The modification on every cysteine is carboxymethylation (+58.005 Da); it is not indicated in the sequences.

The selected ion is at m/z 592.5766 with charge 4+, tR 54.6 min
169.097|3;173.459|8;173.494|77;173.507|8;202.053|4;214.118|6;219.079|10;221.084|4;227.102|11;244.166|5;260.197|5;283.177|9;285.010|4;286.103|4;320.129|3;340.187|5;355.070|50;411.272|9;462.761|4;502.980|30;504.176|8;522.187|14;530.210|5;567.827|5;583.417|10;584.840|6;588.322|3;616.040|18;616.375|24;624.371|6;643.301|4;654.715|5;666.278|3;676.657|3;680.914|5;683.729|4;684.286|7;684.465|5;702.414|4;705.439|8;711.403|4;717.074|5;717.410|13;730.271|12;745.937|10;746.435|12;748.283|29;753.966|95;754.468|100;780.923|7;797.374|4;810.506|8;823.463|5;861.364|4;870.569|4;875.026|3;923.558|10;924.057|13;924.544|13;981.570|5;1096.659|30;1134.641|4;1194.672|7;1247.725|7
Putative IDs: {"AM[+15.9949]TSDPEIPGKKPESVTPLILK": 0.99}
Chemical formula: C105H179N25O34S
Theoretical neutral mass: 2366.2767 Da
Precursor mass error: +0.3 ppm
Share of listed intensity explained: 60%
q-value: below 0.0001
Observed mass: 2366.277 Da
Residues the ladder does not order: A1-M2, S4-D5, G10-K12, P13-E14, S15-V16, P18-I20, L21-K22
Annotated peaks:
219.079 b2
260.197 y2
283.177 int(PGK)
320.129 b3
340.187 int(PEI)
411.272 int(PGKK)
502.980 y14 3+
504.176 b5-H2O
522.187 b5
583.417 y5
588.322 prec-NH3 4+
616.040 y17 3+
616.375 y17 3+ iso1
684.286 b7-CH4SO
684.465 y6
705.439 y13 2+
717.074 y20 3+
730.271 b7-H2O
748.283 b7
753.966 y14 2+
754.468 y14 2+ iso1
810.506 y15 2+
861.364 b8
870.569 y8
875.026 y16 2+
923.558 y17 2+
924.057 y17 2+ iso1
1096.659 y10

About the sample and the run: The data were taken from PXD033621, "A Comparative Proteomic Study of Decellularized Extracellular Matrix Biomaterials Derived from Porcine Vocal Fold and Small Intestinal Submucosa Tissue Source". Organism: Sus scrofa. Recorded for this sample: material: vocal fold; treatment: native (not decellularized). Proteins were digested with trypsin. Acquired on Orbitrap Fusion.